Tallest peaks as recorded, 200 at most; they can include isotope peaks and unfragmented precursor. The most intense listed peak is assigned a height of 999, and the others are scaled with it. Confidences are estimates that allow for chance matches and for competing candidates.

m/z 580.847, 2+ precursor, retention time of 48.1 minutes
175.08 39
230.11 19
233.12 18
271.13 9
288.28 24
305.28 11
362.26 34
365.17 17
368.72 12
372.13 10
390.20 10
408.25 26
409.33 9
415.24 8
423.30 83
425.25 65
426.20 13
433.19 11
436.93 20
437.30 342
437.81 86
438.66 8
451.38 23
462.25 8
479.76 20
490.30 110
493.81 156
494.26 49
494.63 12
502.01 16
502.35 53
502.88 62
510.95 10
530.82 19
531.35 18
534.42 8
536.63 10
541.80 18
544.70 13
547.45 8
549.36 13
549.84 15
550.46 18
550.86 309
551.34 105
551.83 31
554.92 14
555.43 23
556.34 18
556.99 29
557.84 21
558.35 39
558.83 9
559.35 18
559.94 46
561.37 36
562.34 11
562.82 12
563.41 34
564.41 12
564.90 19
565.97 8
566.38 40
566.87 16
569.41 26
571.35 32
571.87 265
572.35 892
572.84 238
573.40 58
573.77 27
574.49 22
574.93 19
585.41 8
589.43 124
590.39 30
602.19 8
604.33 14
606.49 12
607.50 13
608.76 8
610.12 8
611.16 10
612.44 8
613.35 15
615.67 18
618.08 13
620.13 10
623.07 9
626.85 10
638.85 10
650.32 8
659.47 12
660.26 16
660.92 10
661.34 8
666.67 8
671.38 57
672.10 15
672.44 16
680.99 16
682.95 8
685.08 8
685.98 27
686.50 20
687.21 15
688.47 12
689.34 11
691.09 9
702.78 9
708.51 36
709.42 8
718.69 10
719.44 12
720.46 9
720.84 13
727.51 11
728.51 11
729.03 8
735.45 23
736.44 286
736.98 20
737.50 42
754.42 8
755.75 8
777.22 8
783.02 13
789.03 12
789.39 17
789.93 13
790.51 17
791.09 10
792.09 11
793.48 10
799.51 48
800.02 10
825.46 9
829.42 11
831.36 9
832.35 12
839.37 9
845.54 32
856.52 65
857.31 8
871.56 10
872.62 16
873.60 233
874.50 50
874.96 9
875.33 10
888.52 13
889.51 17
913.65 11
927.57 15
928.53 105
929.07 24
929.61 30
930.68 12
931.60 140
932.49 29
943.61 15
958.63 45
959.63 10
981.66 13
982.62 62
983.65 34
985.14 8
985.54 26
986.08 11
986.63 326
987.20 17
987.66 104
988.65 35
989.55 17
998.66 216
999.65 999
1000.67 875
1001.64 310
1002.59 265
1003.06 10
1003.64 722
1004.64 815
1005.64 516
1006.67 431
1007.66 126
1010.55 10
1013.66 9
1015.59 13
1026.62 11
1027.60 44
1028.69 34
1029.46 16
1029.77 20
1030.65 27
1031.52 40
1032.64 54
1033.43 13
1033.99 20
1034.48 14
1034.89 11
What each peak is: y1+ at 175.08; y2+ at 288.28; y3+ at 425.25; y4+ at 572.35; y5+ at 671.38; y6+ at 799.51; b1+ at 362.26; b2+ at 490.30; b3+ at 589.43; b4+ at 736.44; b5+ at 873.60; b5++ at 437.30; b6+ at 986.63; b6++ at 493.81; y3-NH3+ at 408.25; b3-H2O+ at 571.35; b5-NH3+ at 856.52; a3+ at 561.37; a4+ at 708.51; a5+ at 845.54; a6+ at 958.63; parent-H2O++ at 571.87; y3-NH3+ isotope at 409.33; y3+ isotope at 426.20; b3+ isotope at 590.39; b5+ isotope at 874.50
Possible identities:
  (tmtpro)-GQVFHLR [99%]
Molecular formula: C47[13C]7H86N14[15N]2O12
Intensity explained: 27%
Backbone bonds with an ion: 6 of 6
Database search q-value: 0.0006
Measured neutral mass: 1159.679 Da
Order not shown by the fragments: none

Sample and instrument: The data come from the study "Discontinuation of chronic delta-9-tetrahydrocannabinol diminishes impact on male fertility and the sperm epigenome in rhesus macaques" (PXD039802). The analysed material came from Macaca mulatta. Conditions of this sample: run type: fraction series; material: seminal fluid; mixed conditions: pre-THC, moderate THC, heavy THC and post-discontinuation samples plus pooled reference. The proteins were cleaved with trypsin. Tandem mass spectra were obtained on Orbitrap Fusion. Fragment masses are of low resolution, good to about 0.5 m/z.